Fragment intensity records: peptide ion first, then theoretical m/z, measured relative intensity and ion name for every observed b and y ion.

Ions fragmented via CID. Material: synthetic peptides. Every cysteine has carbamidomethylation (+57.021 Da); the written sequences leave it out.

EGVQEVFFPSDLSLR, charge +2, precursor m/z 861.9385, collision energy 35
375.235	3	y3
414.198	2	b4
488.319	3	y4
543.241	4	b5
603.346	2	y5
642.309	13	b6
690.378	5	y6
719.372	4	y12^2
768.906	2	y13^2
787.431	100	y7
789.378	21	b7
797.417	3	y14^2
934.499	65	y8
936.446	32	b8
1033.499	1	b9
1081.568	74	y9
1180.636	19	y10
1235.558	2	b11
1309.679	9	y11
1348.642	3	b12
1437.737	2	y12
1548.758	1	b14

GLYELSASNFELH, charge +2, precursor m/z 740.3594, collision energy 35
269.161	4	y2
334.176	6	b3
398.203	14	y3
463.219	13	b4
545.272	18	y4
573.775	2	y10^2
576.303	34	b5
655.307	26	y11^2
659.315	32	y5
663.335	26	b6
711.849	1	y12^2
746.347	17	y6
817.384	51	y7
821.404	15	b8
904.416	100	y8
935.447	6	b9
1017.500	31	y9
1082.515	15	b10
1146.543	13	y10
1211.558	5	b11
1309.606	2	y11
1324.642	3	b12

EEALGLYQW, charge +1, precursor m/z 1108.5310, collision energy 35
330.130	1	b3
333.156	4	y2
443.214	1	b4
496.219	16	y3
500.235	6	b5
609.303	5	y4
613.319	32	b6
666.325	19	y5
776.383	72	b7
779.409	41	y6
850.446	33	y7
904.441	100	b8
979.488	1	y8

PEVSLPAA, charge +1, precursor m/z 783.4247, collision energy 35
227.103	10	b2
258.145	9	y3
326.171	35	b3
371.229	4	y4
413.203	5	b4
458.261	2	y5
526.287	100	b5
557.329	3	y6
623.340	5	b6
694.377	9	b7

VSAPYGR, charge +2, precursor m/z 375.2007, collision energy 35
175.119	32	y1
187.108	31	b2
232.140	3	y2
246.632	8	y4^2
258.145	10	b3
282.150	53	y5^2
325.666	4	y6^2
355.198	17	b4
395.204	92	y3
492.257	100	y4
563.294	78	y5
575.282	2	b6
650.326	20	y6

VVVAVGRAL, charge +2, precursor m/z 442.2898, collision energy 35
132.102	4	y1
199.144	82	b2
203.139	10	y2
208.634	2	y4^2
293.687	1	y6^2
298.213	29	b3
341.224	8	b7^2
343.221	34	y7^2
359.240	6	y3
369.250	51	b4
376.742	18	b8^2
392.756	2	y8^2
416.262	100	y4
468.318	81	b5
515.330	42	y5
525.340	6	b6
586.367	44	y6
681.441	12	b7
685.436	92	y7
752.478	18	b8
784.504	1	y8

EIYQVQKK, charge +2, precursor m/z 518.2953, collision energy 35
147.113	2	y1
243.134	14	b2
275.208	15	y2
315.700	5	y5^2
397.232	97	y6^2
403.266	27	y3
406.197	5	b3
445.243	3	b7^2
453.774	32	y7^2
502.335	53	y4
534.256	6	b4
630.393	35	y5
633.324	28	b5
761.383	6	b6
793.457	100	y6
889.478	12	b7
906.541	1	y7

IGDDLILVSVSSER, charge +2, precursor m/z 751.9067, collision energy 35
286.140	2	b3
304.162	2	y2
391.194	18	y3
401.167	9	b4
478.226	32	y4
514.251	20	b5
577.294	22	y5
609.340	9	y11^2
627.335	32	b6
664.326	100	y6
695.365	4	y13^2
740.419	24	b7
763.394	52	y7
839.487	42	b8
876.479	84	y8
926.519	6	b9
989.563	30	y9
1025.588	4	b10
1102.647	5	y10
1112.620	7	b11
1217.674	2	y11
1328.694	1	b13

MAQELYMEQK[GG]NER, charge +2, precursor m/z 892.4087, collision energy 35
304.162	4	y2
331.143	5	b3
418.204	20	y3
460.186	10	b4
573.270	18	b5
606.277	3	y8^2
660.342	36	y4
662.819	2	y9^2
727.341	5	y10^2
736.333	23	b6
788.401	48	y5
791.370	15	y11^2
826.888	7	y12^2
867.374	14	b7
917.444	63	y6
996.417	16	b8
1048.484	84	y7
1124.475	10	b9
1211.547	100	y8
1324.631	24	y9
1366.613	14	b10
1453.674	11	y10
1480.656	3	b11
1609.698	7	b12

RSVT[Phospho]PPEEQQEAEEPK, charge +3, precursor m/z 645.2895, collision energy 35
187.108	1	y3^2
244.140	15	b2
262.615	5	b4^2
287.148	1	y5^2
311.141	3	b5^2
343.209	11	b3
351.669	3	y6^2
359.668	3	b6^2
373.208	14	y3
415.698	6	y7^2
424.189	3	b7^2
479.727	9	y8^2
488.710	12	b8^2
502.251	14	y4
524.223	9	b4
544.249	13	y9^2
552.740	14	b9^2
573.288	40	y5
616.769	23	b10^2
621.276	8	b5
657.296	2	y11^2
681.290	15	b11^2
702.330	27	y6
705.823	26	y12^2
716.809	10	b12^2
718.328	3	b6
781.330	23	b13^2
796.330	16	y13^2
830.389	25	y7
845.851	26	b14^2
847.371	15	b7
889.380	2	y15^2
894.378	8	b15^2
958.448	17	y8
976.414	100	b8
1087.490	2	y9
1104.472	5	b9

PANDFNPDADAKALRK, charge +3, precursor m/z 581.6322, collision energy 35
169.097	2	b2
244.171	1	y4^2
283.140	4	b3
308.219	1	y5^2
343.737	16	y6^2
398.167	12	b4
401.251	1	y7^2
416.298	3	y3
436.769	18	y8^2
487.335	11	y4
494.283	2	y9^2
542.809	13	y10^2
545.235	5	b5
599.831	15	y11^2
615.430	4	y5
628.781	2	b12^2
659.278	7	b6
664.299	8	b13^2
673.365	47	y12^2
686.467	8	y6
720.841	1	b14^2
730.878	24	y13^2
756.331	1	b7
787.900	100	y14^2
798.892	7	b15^2
801.494	3	y7
823.418	47	y15^2
871.358	7	b8
872.531	8	y8
1057.422	5	b10
1084.611	5	y10

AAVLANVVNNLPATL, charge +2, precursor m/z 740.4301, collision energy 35
233.150	5	y2
242.150	2	b3
355.234	3	b4
401.239	52	y4
426.271	4	b5
514.324	8	y5
540.314	7	b6
628.366	5	y6
639.382	31	b7
841.478	20	y8
852.494	5	b9
940.546	6	y9
966.537	7	b10
1054.589	7	y10
1079.621	100	b11
1125.626	4	y11
1176.674	1	b12
1238.710	5	y12
1247.711	9	b13
1348.758	2	b14

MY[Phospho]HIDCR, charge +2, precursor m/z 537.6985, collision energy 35
175.119	1	y1
335.150	100	y2
350.663	20	y5^2
375.077	11	b2
450.177	19	y3
472.178	10	y6^2
512.136	16	b3
563.261	13	y4
625.220	11	b4
700.320	27	y5
740.247	88	b5
900.278	2	b6
943.349	3	y6

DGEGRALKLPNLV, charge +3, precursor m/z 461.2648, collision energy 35
173.056	2	b2
231.170	3	y2
302.098	3	b3
350.175	2	b7^2
414.222	1	b8^2
434.287	12	y8^2
442.266	1	y4
470.764	3	b9^2
519.291	1	b10^2
540.848	14	y10^2
555.350	1	y5
576.312	40	b11^2
605.369	8	y11^2
632.854	86	b12^2
633.880	100	y12^2
683.445	2	y6
699.342	9	b7